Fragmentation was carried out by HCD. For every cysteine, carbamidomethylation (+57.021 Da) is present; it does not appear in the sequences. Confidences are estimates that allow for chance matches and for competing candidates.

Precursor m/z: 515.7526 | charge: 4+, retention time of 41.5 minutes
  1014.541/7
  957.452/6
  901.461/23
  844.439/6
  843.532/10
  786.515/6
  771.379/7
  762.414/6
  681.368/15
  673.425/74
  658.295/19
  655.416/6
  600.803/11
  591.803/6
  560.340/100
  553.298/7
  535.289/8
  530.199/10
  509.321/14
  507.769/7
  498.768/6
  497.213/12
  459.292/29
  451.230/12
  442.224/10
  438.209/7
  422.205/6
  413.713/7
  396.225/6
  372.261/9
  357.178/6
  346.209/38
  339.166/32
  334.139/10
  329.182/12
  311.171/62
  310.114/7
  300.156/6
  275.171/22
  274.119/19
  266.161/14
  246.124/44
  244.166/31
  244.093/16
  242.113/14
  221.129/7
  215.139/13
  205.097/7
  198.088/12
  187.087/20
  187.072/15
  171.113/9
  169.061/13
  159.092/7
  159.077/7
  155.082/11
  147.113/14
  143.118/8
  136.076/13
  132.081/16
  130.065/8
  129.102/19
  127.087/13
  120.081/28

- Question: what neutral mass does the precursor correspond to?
  That works out to 2058.981 Da: (m/z − 1.00728) × 4.

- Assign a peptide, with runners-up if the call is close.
  1. SWGPSPTFGELGYGDHKPK [99%]

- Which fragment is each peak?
  120.081 (imm(F)) | 129.102 (y(1)-H2O) | 136.076 (imm(Y)) | 147.113 (y(1)) | 159.092 (imm(W)) | 242.113 (GPS internal) | 244.166 (y(2)) | 246.124 (a(2)) | 274.119 (b(2)) | 300.156 (GEL internal) | 310.114 (GDH internal) | 334.139 (FGE internal) | 339.166 (GPSP internal) | 357.178 (GELG internal) | 372.261 (y(3)) | 413.713 (y(7)-H2O^2) | 438.209 (GDHK internal) | 442.224 (y(8)-H2O^2) | 451.230 (y(8)^2) | 497.213 (b(5)-H2O) | 498.768 (y(9)-H2O^2) | 507.769 (y(9)^2) | 509.321 (y(4)) | 591.803 (y(11)-H2O^2) | 600.803 (y(11)^2) | 681.368 (y(6)) | 844.439 (y(7)) | 901.461 (y(8)) | 957.452 (b(18)^2) | 1014.541 (y(9))

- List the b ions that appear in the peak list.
  b2 and b18.